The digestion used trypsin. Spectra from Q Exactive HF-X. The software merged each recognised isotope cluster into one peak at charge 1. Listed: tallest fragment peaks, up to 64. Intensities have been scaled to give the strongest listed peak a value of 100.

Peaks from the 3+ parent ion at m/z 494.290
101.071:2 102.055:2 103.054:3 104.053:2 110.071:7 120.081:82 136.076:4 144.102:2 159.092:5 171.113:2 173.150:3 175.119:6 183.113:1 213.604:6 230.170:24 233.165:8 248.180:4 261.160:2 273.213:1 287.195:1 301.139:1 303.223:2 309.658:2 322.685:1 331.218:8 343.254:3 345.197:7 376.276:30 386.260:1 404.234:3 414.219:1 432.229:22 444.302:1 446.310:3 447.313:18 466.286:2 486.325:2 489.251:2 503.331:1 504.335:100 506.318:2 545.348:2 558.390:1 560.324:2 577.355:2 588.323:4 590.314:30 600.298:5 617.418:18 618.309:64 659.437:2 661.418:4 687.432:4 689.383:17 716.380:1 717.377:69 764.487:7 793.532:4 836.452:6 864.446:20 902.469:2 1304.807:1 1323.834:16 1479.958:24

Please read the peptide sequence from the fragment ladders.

Neutral precursor mass: 1479.848 Da, from m/z 494.290 at charge 3+.

The y ions, taken from the C-terminus, build up from water plus a proton (19.018):
y1 376.276: +357.258 = K(+229.16)
y2 447.313: +71.037 = A
y3 504.335: +57.022 = G
y4 617.418: +113.083 = L/I
y5 764.487: +147.069 = F
MH+ minus the last y ion: 716.37 = a gap that this step does not resolve

The b-ion series, read from the N-terminus, with a start of 1.007 (one proton):
b1 345.197: +344.190 = D with the terminal +229.16
b2 432.229: +87.032 = S
b3 618.309: +186.080 = W
b4 717.377: +99.068 = V
b5 864.446: +147.069 = F

The matched peptide reads [TMT6plex]-DSWVFIGAK[TMT6plex] and has a calculated mass of 1479.849 Da. The masses do not tell L from I, so that choice is not read from the ladders.

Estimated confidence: secure
Peak labels:
- immonium F, 120.081
- immonium W, 159.092
- internal IG, 171.113
- tag ion, 230.170
- internal FI-CO, 233.165
- internal FI, 261.160
- b1, 345.197
- y1, 376.276
- a2, 404.234
- b2-H2O, 414.219
- b2, 432.229
- y2, 447.313
- y3-H2O, 486.325
- y3, 504.335
- y8-NH3++, 560.324
- a3, 590.314
- b3-H2O, 600.298
- y4, 617.418
- b3, 618.309
- a4, 689.383
- b4, 717.377
- y5, 764.487
- a5, 836.452
- b5, 864.446